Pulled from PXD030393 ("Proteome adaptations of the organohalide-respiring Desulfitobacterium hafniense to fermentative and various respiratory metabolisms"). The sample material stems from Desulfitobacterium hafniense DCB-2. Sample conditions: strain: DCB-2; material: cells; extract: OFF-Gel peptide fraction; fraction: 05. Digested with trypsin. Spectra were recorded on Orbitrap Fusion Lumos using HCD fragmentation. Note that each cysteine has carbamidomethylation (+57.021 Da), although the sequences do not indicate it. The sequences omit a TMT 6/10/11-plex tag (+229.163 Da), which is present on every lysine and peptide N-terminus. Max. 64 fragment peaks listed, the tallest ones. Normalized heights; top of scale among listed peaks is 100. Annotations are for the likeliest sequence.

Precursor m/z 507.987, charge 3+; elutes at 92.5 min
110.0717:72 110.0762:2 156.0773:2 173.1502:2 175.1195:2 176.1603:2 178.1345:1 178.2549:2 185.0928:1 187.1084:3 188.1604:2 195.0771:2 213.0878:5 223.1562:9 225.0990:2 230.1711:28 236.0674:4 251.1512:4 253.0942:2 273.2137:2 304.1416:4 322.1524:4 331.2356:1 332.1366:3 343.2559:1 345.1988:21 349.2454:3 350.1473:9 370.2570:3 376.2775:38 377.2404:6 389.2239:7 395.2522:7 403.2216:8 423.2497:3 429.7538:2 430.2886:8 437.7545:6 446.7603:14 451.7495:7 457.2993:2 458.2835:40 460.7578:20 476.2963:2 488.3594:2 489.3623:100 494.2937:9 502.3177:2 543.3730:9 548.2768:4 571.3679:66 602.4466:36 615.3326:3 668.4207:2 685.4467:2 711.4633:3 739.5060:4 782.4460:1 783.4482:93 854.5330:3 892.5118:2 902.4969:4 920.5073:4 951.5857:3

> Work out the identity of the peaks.
ion	m/z
imm H	110.0717
internal PD-CO	185.0928
internal PD	213.0878
internal HI-CO	223.1562
internal DH-CO	225.0990
cleaved tag	230.1711
internal HI	251.1512
internal DH	253.0942
b1+	345.1988
internal PDH	350.1473
y4++	370.2570
y1+	376.2775
a2+	430.2886
b6-H2O++	451.7495
b2+	458.2835
b6++	460.7578
y6++	476.2963
y2+	489.3623
a3+	543.3730
b3+	571.3679
y3+	602.4466
b4+	668.4207
y4+	739.5060
b5+	783.4482
y5+	854.5330
a6+	892.5118
b6-H2O+	902.4969
b6+	920.5073
y6+	951.5857

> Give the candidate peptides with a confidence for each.
DLLPDHILK
Posterior probability: 99%
Other possibilities: none

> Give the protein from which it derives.
Putative transcriptional regulator, GntR family (Dhaf_3288, B8G2F6), residues 278 to 286.

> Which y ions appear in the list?
y1, y2, y3, y4, y5 and y6.